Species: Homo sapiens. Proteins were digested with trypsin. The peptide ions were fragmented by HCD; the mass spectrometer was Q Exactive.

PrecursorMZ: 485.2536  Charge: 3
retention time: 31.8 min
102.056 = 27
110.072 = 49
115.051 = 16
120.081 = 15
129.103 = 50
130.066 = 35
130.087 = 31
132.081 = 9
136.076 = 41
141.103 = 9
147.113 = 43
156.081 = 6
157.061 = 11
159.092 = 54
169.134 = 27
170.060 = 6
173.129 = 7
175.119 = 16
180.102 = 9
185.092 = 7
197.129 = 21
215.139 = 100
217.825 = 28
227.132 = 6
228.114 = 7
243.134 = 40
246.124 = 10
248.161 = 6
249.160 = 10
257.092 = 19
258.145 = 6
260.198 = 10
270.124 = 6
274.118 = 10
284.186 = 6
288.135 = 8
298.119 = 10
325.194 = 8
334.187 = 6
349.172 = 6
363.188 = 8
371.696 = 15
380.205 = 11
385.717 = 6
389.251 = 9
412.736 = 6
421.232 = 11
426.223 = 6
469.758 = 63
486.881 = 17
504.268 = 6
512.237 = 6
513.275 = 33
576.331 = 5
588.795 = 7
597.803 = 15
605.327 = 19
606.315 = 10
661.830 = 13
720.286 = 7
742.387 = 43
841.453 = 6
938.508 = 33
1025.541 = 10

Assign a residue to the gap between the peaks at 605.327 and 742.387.
Here the gap is 137.060, a match for histidine (H) with its residue mass of 137.059.

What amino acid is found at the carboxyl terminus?
K = lysine.

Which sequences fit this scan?
LEWSPVHK[GG]SEK (0.99)

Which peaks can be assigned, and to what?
{"147.113": "y1", "363.188": "y3", "605.327": "y4", "742.387": "y5", "371.696": "y5(2+)", "841.453": "y6", "421.232": "y6(2+)", "938.508": "y7", "469.758": "y7(2+)", "1025.541": "y8", "513.275": "y8(2+)", "606.315": "y9(2+)", "243.134": "b2", "129.103": "y1-H2O", "130.087": "y1-NH3", "258.145": "y2-H2O", "504.268": "y8-H2O(2+)", "597.803": "y9-NH3(2+)", "661.830": "y10-H2O(2+)", "215.139": "a2", "169.134": "int PV-CO", "185.092": "int SP", "197.129": "int PV", "246.124": "int WS-CO", "274.118": "int WS", "334.187": "int PVH", "380.205": "int HK[GG]", "576.331": "int PVHK[GG]", "102.056": "Imm-E", "110.072": "Imm-H", "159.092": "Imm-W"}

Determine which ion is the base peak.
The ion a2 accounts for m/z 215.139: the first 2 residues (LE), charge 1+, minus CO.